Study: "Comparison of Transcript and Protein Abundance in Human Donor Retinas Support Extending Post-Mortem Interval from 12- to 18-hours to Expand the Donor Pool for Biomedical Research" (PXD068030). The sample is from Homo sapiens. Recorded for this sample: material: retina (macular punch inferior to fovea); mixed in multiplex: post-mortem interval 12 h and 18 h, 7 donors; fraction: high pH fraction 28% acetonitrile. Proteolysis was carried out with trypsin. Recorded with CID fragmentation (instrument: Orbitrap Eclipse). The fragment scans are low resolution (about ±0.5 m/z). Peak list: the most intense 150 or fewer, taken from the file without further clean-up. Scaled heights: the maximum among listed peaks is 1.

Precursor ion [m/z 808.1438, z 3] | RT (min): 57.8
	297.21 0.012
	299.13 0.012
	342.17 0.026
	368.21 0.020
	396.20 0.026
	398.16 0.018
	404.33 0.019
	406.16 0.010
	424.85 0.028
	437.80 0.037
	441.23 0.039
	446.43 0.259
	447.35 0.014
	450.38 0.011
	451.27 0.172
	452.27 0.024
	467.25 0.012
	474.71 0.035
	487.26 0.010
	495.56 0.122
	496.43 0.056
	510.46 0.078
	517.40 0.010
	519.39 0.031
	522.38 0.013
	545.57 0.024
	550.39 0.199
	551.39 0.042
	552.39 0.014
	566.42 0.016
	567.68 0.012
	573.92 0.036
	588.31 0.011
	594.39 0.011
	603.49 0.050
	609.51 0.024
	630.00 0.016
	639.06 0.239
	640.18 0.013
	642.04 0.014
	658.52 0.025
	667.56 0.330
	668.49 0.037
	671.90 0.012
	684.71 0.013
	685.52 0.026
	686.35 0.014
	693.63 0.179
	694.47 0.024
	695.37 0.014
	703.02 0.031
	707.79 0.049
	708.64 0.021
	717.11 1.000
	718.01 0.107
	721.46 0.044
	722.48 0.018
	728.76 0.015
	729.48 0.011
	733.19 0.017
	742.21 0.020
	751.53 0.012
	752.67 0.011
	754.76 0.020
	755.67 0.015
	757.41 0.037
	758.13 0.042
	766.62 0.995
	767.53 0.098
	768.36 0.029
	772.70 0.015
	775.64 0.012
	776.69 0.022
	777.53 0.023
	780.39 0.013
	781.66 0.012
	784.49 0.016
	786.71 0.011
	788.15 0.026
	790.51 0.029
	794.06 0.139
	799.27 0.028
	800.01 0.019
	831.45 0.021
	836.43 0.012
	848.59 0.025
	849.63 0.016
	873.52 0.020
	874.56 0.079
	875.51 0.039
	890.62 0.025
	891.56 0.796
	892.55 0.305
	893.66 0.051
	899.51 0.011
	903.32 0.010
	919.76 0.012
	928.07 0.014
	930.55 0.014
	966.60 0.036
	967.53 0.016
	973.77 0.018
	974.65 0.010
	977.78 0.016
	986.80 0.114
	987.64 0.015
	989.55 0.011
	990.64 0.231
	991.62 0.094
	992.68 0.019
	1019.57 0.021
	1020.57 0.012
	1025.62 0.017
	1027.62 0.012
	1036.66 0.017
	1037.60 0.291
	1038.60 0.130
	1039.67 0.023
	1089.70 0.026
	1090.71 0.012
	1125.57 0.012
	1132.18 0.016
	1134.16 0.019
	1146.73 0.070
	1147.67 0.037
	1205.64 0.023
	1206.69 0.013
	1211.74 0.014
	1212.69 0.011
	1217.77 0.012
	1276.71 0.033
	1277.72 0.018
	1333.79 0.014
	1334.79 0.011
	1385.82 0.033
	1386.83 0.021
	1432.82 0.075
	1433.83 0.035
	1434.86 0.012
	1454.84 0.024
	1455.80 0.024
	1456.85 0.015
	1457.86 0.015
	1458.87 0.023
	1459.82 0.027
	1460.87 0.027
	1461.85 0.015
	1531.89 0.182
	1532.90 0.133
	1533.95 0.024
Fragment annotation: 451.27 -> y1 +K[TMTpro]; 550.39 -> y2 +V; 891.56 -> y5 +PSR[Deamidated]; 446.43 -> y5++; 990.64 -> y6 +V; 1089.70 -> y7 +V; 1146.73 -> y8 +G; 573.92 -> y8++; 609.51 -> y9++ +A; 1385.82 -> y11 +PA; 693.63 -> y11++; 721.46 -> b4; 966.60 -> b7 +SGT; 1037.60 -> b8 +A; 1205.64 -> b10 +PA; 603.49 -> b10++; 1276.71 -> b11 +A; 639.06 -> b11++; 667.56 -> b12++ +G; 1432.82 -> b13 +V; 717.11 -> b13++; 1531.89 -> b14 +V; 766.62 -> b14++; 986.80 -> b18++; 777.53 -> y4-NH3; 873.52 -> y5-H2O; 874.56 -> y5-NH3; 790.51 -> b5-H2O; 1019.57 -> b8-H2O; 452.27 -> y1 isotope; 551.39 -> y2 isotope; 722.48 -> b4 isotope; 875.51 -> y5-NH3 isotope; 892.55 -> y5 isotope; 967.53 -> b7 isotope; 991.62 -> y6 isotope; 1020.57 -> b8-H2O isotope; 1038.60 -> b8 isotope; 1090.71 -> y7 isotope; 1147.67 -> y8 isotope; 1206.69 -> b10 isotope; 1277.72 -> b11 isotope; 1386.83 -> y11 isotope; 1433.83 -> b13 isotope; 1532.90 -> b14 isotope
Best hit: [TMTpro]-TTTLSGTAPAAGVVPSR[Deamidated]VK[TMTpro] (confidence 90%)
PTMs: a TMTpro tag on the N-terminus, citrullination on R17 and a TMTpro tag on K19 | Elemental formula: C94[13C]14H186N24[15N]4O33 | Theoretical neutral mass: 2421.4088 Da | Precursor mass error: +0.3 ppm | Matched intensity: 73% | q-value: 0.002 | Source protein: Microtubule-associated protein 4 (MAP4, P27816) | Protein positions: 872-890 | Precursor neutral mass: 2421.410 Da